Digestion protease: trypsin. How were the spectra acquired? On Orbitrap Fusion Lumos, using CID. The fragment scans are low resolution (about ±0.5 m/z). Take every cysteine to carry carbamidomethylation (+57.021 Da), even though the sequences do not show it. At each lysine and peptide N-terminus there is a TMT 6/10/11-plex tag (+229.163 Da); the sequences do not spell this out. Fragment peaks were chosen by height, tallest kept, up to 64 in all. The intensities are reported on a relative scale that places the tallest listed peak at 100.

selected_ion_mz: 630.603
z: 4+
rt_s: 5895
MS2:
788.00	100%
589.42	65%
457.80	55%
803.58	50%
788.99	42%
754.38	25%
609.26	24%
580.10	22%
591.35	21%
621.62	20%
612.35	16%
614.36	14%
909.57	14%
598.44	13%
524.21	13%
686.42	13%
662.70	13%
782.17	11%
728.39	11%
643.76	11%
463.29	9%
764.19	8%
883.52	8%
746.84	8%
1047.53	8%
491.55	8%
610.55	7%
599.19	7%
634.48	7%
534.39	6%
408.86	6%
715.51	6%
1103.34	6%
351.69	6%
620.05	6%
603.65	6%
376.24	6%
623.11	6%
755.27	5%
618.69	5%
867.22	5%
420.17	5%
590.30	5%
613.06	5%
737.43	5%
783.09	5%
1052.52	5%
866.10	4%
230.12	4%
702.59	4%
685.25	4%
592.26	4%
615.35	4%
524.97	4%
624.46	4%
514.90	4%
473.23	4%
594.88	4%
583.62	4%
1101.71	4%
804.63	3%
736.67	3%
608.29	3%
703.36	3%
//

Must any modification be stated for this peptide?
Modifications to report: none.

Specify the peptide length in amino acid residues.
A total of 17 residues.

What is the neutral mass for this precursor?
The m/z less the proton mass (1.00728), all multiplied by 4, is 2518.383 Da.

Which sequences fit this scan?
#1 GQMRPDNSKPPVYGASK (99%)

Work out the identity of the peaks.
  589.42 b12^3
  457.80 b6^2
  803.58 y11^2
  754.38 y5
  591.35 y4
  909.57 y13^2
  524.21 y8^2 or b10^3
  686.42 b15^3
  662.70 b14^3
  728.39 b9-17^2 or b9-18^2
  643.76 b13^3
  463.29 y2
  883.52 b12^2
  746.84 y10^2
  1047.53 y8
  534.39 y3
  376.24 y1
  755.27 y5 13C
  592.26 y4 13C

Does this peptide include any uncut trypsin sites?
There are none.

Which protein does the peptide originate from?
Fumarylacetoacetase (Fah, P25093), residues 178 to 194.